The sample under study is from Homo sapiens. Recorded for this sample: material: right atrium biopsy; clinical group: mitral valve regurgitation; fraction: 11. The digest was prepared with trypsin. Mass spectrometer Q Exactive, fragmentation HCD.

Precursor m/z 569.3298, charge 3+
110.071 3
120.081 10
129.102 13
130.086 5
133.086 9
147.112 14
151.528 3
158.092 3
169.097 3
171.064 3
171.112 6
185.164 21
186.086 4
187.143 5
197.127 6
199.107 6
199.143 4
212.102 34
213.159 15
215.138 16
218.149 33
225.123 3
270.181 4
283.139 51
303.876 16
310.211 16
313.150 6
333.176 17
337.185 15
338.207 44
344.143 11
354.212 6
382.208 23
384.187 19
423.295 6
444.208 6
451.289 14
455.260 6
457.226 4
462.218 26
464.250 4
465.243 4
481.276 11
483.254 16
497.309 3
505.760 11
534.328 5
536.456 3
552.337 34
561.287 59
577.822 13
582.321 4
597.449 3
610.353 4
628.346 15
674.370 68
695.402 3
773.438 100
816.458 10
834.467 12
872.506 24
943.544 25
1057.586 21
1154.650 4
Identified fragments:
147.112: y1 +K
218.149: y2 +A
333.176: y3 +D
462.218: y4 +E
561.287: y5 +V
674.370: y6 +I
773.438: y7 +V
872.506: y8 +V
943.544: y9 +A
1057.586: y10 +N
577.822: y11^2 +P
628.346: y12^2 +T
225.123: b2 +[Gln->pyro-Glu]-QL
338.207: b3 +L
451.289: b4 +L
552.337: b5 +T
834.467: b8 +PNA
129.102: y1-18
130.086: y1-17
444.208: y4-18
534.328: b5-18
816.458: b8-18
197.127: a2
310.211: a3
423.295: a4
158.092: internal NA-28
171.112: internal AV
185.164: internal VI-28
186.086: internal NA
187.143: internal LT-28
199.107: internal TP
199.143: internal VV
212.102: internal PN
213.159: internal VI
215.138: internal LT
270.181: internal AVV
283.139: internal PNA
313.150: internal TPN
344.143: internal VED
382.208: internal PNAV
384.187: internal TPNA
457.226: internal IVED
481.276: internal PNAVV
Sequence: [Gln->pyro-Glu]-QLLLTPNAVVIVEDAK, probability 99%
Modified residues: cyclisation to pyroglutamate on the N-terminus
Chemical formula: C78H132N18O24
Theoretical neutral mass: 1704.9662 Da
Error: +0.8 ppm
Source protein: Unconventional myosin-Ic (MYO1C, O00159)
Location: 939-954
Neutral mass: 1704.968 Da
Stretches of unproven order: Q1-L2